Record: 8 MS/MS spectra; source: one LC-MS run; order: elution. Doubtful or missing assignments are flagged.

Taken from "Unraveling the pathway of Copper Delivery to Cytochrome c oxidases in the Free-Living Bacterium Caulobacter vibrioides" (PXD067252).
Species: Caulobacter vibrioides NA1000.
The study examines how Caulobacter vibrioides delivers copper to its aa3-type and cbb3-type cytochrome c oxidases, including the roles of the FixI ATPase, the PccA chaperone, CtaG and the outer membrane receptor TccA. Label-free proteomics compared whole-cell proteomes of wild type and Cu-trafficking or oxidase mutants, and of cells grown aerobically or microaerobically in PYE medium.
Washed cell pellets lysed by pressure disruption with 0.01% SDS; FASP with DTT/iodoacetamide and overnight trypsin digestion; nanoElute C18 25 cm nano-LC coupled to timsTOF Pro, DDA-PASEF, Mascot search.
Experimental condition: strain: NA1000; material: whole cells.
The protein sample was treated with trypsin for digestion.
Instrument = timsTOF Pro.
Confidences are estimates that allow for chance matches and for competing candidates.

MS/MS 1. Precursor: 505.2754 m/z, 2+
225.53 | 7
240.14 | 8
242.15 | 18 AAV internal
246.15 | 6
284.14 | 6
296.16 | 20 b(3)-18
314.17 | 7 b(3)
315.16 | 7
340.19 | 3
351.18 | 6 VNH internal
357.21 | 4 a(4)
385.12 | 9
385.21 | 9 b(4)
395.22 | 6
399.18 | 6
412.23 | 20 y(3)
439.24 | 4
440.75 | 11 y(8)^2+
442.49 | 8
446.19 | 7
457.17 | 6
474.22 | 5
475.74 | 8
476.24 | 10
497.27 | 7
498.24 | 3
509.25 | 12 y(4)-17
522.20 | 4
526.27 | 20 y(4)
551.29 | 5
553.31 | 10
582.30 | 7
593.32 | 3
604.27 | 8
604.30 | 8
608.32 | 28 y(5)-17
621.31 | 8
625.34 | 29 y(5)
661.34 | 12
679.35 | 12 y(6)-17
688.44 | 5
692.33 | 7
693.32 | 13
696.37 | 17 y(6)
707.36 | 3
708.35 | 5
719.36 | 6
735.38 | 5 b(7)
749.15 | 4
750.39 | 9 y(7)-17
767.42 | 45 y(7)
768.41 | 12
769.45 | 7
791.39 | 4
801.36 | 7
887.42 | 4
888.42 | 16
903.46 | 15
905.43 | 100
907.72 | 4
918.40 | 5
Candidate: Q(+0.98)LAAVNHQK
Assignment confidence: 99%
Formula: C43H72N14O14 | Precursor mass error: +1.0 ppm

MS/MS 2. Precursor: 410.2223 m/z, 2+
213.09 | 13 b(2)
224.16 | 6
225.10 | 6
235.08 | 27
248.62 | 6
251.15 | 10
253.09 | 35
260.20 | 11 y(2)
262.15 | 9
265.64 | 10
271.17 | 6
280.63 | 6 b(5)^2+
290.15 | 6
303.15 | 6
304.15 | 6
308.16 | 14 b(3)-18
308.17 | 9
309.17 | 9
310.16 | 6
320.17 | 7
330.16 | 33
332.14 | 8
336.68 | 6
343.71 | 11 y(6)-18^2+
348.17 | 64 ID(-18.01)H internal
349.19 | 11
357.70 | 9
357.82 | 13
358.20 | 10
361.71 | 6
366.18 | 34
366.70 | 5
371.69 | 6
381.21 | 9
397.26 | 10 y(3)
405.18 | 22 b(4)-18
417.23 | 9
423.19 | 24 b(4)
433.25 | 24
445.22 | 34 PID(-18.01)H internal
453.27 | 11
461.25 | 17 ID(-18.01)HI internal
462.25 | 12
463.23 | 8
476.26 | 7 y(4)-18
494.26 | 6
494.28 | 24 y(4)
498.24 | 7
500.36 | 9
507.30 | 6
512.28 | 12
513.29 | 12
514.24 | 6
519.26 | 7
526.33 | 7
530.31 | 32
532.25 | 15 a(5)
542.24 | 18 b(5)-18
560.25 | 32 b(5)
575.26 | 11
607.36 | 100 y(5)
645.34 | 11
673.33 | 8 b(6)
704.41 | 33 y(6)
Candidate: DPID(-18.01)HIK
Assignment confidence: 90%
Formula: C37H58N10O11 | Precursor mass error: +1.7 ppm

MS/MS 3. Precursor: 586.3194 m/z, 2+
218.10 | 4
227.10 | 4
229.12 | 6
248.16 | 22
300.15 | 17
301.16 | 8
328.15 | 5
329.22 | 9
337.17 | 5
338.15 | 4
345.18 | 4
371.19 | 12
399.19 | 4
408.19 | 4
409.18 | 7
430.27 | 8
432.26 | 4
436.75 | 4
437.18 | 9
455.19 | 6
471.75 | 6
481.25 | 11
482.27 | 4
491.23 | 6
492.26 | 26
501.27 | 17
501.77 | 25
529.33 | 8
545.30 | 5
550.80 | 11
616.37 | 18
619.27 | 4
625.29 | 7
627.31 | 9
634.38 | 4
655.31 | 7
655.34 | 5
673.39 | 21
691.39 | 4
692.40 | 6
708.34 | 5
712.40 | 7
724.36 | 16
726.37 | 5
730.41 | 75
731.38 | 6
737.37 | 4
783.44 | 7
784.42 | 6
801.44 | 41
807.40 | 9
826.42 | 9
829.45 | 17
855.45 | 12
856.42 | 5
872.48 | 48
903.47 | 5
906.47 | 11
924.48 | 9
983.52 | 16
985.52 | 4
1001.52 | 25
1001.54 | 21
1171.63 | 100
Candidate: no confident match

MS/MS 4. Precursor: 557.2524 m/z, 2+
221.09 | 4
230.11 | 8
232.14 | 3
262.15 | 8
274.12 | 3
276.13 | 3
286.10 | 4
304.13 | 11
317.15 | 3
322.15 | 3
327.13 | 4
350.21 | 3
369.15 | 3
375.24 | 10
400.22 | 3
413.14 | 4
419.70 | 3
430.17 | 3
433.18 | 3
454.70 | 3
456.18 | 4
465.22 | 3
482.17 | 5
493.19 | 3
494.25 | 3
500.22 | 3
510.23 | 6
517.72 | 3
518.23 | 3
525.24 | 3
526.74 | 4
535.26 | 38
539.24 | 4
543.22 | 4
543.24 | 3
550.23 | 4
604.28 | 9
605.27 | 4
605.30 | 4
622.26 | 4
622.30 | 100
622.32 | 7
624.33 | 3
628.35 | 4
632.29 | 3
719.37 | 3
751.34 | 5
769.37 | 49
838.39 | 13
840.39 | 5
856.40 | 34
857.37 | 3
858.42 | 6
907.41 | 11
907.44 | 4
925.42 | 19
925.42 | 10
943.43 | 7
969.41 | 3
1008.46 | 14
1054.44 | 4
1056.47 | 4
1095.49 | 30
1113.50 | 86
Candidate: unknown

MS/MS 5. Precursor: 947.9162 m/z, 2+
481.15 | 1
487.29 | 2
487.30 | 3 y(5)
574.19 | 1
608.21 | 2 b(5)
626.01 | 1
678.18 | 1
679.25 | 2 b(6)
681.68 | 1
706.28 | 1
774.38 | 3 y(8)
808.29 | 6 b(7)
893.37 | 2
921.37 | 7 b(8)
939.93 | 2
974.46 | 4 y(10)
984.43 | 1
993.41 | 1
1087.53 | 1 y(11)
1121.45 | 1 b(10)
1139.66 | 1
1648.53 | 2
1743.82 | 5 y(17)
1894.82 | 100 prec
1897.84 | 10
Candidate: C(+47.98)RGDQAEIAEGDDIAAGR
Assignment confidence: 35%

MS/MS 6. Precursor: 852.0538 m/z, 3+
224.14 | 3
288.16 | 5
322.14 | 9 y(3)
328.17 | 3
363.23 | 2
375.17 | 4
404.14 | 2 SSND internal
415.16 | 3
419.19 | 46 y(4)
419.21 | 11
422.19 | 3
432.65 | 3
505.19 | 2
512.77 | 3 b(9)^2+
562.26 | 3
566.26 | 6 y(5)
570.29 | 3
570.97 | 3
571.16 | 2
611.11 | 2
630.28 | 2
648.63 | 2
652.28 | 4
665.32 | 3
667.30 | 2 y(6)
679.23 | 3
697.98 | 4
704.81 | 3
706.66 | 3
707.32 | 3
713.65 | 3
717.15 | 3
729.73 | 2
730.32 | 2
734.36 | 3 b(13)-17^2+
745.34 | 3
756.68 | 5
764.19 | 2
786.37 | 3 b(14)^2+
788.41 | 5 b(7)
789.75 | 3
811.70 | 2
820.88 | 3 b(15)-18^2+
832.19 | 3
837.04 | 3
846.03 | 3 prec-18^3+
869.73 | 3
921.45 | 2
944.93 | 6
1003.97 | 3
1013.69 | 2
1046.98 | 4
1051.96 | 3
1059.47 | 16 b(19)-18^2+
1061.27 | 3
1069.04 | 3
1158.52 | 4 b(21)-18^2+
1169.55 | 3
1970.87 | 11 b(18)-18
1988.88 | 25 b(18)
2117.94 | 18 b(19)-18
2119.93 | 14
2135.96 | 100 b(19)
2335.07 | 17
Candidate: KPVHPNDHVNMSQSSNDTFPTAM
Assignment confidence: 90%
Formula: C107H164N32O37S2 | Precursor mass error: +0.7 ppm

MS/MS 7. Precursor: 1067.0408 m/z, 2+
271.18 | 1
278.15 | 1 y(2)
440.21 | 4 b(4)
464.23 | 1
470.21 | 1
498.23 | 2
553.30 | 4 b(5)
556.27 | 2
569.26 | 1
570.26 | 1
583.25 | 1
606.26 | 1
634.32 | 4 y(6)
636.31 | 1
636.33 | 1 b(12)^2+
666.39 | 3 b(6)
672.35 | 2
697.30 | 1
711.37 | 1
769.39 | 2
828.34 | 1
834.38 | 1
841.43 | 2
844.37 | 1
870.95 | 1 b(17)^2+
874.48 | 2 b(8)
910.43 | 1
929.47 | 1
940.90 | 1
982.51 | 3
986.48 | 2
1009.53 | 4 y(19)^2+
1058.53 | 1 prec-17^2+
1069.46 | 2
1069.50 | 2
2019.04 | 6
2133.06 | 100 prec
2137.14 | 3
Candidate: DPQVLIAHPDQGIN(+0.98)GIADMK
Assignment confidence: 85%
Formula: C92H149N25O31S | Precursor mass error: +4.6 ppm

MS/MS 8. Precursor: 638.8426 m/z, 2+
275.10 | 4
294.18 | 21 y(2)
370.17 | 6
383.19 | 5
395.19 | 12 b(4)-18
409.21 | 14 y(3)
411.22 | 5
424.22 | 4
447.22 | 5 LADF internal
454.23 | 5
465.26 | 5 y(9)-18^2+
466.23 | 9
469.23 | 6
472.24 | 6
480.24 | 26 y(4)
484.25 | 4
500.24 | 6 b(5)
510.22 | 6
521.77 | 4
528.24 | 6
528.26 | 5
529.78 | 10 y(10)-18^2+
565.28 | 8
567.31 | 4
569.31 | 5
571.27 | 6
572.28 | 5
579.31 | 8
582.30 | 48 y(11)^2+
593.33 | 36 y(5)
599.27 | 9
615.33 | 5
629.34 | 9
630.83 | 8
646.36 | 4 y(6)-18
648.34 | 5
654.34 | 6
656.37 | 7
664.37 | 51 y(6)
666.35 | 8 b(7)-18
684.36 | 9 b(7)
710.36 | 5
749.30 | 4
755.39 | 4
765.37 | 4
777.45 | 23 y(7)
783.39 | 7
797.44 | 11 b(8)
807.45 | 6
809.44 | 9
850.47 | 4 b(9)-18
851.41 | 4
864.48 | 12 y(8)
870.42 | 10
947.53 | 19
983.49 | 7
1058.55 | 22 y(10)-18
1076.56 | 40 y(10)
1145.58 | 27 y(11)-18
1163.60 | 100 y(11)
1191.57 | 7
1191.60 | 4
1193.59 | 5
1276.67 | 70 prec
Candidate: ISET(-18.01)SLALADFK
Assignment confidence: 85%
Formula: C58H93N13O19 | Precursor mass error: -0.3 ppm